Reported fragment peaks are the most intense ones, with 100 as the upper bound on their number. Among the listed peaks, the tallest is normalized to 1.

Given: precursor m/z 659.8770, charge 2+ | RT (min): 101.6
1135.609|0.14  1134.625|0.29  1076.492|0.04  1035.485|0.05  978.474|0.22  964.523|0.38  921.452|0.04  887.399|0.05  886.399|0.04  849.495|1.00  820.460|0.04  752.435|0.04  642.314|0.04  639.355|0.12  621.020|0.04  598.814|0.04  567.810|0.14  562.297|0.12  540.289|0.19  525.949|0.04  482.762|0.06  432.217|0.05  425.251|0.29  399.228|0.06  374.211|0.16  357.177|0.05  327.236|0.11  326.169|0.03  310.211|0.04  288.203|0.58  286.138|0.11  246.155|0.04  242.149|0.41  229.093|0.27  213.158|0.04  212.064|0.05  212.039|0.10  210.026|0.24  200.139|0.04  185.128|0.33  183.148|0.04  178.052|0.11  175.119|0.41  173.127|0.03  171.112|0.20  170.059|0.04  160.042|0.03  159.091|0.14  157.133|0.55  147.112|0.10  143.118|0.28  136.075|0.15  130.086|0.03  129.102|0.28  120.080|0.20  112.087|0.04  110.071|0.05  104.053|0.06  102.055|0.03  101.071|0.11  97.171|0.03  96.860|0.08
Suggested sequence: AIGIDPLVHDIR (very strong, 99%)
Chemical formula: C59H99N17O17
Calculated monoisotopic mass: 1317.7405 Da
Mass error: -0.8 ppm
Share of listed intensity explained: 62%
Bonds covered: 9 of 11
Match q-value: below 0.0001
Protein's organism: Pseudomonas aeruginosa
Observed mass: 1317.739 Da
Stretches of unproven order: A1-I2, H9-D10
Annotated peaks: y1+ at 175.119 | y2+ at 288.203 | y4+ at 540.289 | y5+ at 639.355 | y6+ at 752.435 | y7+ at 849.495 | y7++ at 425.251 | y8+ at 964.523 | y8++ at 482.762 | y10+ at 1134.625 | y10++ at 567.810 | b2+ at 185.128 | b3+ at 242.149 | a2+ at 157.133 | IG-CO internal at 143.118 | IG internal at 171.112 | LV internal at 213.158 | GID internal at 286.138 | PLV internal at 310.211 | IDP internal at 326.169 | PLVHD internal at 562.297 | H immonium at 110.071 | R-NH3 immonium at 112.087

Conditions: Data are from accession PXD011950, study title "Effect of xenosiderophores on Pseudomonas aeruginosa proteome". The material is from Pseudomonas aeruginosa PAO1. Experimental condition: strain: PAO1; material: cell lysate; medium: iron-starvation medium. The enzyme used for digestion was trypsin. Spectra from Q Exactive.